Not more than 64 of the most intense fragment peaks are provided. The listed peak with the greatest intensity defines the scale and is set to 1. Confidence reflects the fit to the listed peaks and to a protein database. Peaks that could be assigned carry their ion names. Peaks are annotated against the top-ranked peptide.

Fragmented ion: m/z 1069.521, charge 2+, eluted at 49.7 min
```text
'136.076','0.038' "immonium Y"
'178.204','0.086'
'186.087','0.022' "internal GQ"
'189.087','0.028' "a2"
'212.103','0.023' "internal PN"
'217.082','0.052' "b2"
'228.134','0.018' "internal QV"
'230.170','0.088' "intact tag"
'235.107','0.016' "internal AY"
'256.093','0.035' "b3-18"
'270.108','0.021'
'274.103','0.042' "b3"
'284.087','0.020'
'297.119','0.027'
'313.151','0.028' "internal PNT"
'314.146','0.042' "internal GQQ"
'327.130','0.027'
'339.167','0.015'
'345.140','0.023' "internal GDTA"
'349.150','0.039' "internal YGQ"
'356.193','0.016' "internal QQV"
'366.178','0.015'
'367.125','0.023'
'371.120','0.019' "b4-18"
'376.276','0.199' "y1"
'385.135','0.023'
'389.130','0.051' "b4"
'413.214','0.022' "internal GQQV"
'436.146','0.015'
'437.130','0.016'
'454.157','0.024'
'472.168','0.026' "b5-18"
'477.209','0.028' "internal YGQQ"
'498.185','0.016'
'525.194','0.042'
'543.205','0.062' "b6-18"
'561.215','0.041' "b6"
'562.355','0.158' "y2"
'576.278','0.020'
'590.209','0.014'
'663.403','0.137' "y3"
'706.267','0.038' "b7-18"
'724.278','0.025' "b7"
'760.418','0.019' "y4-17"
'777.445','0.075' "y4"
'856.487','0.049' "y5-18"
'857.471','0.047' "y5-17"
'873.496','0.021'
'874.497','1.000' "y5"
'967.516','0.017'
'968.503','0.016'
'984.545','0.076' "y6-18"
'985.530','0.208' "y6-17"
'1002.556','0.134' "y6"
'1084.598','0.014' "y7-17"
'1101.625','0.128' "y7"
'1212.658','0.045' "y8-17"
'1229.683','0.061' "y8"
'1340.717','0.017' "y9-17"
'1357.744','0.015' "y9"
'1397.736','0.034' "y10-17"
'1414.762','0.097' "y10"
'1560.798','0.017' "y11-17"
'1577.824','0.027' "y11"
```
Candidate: SEGDTAYGQQVQPNTWK[TMT6plex] 99%
Calculated monoisotopic mass: 2137.0279 Da | Matched intensity: 88% | Backbone bonds with an ion: 14 of 16 | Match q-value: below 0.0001 | From protein: Lipoma-preferred partner homolog (Lpp, Q8BFW7) | Residues: 312-328 | Measured neutral mass: 2137.027 Da | Stretches of unproven order: S1-E2, T5-A6

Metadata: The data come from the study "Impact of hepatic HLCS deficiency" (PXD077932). The sample under study is from Mus musculus. Conditions of this sample: run type: fraction series; material: liver; genotype: Hlcs floxed; time: 24 h fasted; tmt mix: eGFP-injected control and iCre-injected Hlcs liver knockout; fraction: 22. Peptides were generated by digestion with trypsin. Acquired on Orbitrap Fusion Lumos with HCD.